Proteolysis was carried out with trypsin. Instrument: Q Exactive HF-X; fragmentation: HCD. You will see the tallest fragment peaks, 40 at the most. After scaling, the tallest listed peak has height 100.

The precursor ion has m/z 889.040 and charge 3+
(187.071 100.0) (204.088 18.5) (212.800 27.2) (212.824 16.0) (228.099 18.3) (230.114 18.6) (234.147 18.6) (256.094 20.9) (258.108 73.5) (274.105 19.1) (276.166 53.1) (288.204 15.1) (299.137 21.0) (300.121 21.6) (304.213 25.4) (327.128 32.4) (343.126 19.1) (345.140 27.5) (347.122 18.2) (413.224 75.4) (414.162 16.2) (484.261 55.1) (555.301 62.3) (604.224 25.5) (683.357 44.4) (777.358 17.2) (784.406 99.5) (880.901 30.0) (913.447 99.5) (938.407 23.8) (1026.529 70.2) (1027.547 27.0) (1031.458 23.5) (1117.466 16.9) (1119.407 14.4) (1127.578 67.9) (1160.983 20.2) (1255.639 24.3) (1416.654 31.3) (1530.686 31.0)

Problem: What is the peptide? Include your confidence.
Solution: ADASSGDWDTENC[Carboxymethyl]QTLETQAAHTR (0.99)

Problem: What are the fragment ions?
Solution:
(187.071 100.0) [b2] (204.088 18.5) [?] (212.800 27.2) [?] (212.824 16.0) [?] (228.099 18.3) [?] (230.114 18.6) [a3] (234.147 18.6) [?] (256.094 20.9) [internal DAS-18] (258.108 73.5) [b3] (274.105 19.1) [internal DAS] (276.166 53.1) [y2] (288.204 15.1) [?] (299.137 21.0) [?] (300.121 21.6) [?] (304.213 25.4) [?] (327.128 32.4) [b4-18] (343.126 19.1) [?] (345.140 27.5) [b4] (347.122 18.2) [internal SSGD] (413.224 75.4) [y3] (414.162 16.2) [b5-18] (484.261 55.1) [y4] (555.301 62.3) [y5] (604.224 25.5) [b7] (683.357 44.4) [y6] (777.358 17.2) [?] (784.406 99.5) [y7] (880.901 30.0) [y15^2] (913.447 99.5) [y8] (938.407 23.8) [y16^2] (1026.529 70.2) [y9] (1027.547 27.0) [?] (1031.458 23.5) [y17^2] (1117.466 16.9) [y19^2] (1119.407 14.4) [?] (1127.578 67.9) [y10] (1160.983 20.2) [y20^2] (1255.639 24.3) [y11] (1416.654 31.3) [y12] (1530.686 31.0) [y13]

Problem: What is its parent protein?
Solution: Adhesion G protein-coupled receptor B2 (ADGRB2, A0A2R8PJV8, Callithrix jacchus), residues 883 to 906.

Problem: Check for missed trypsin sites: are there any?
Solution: It has none.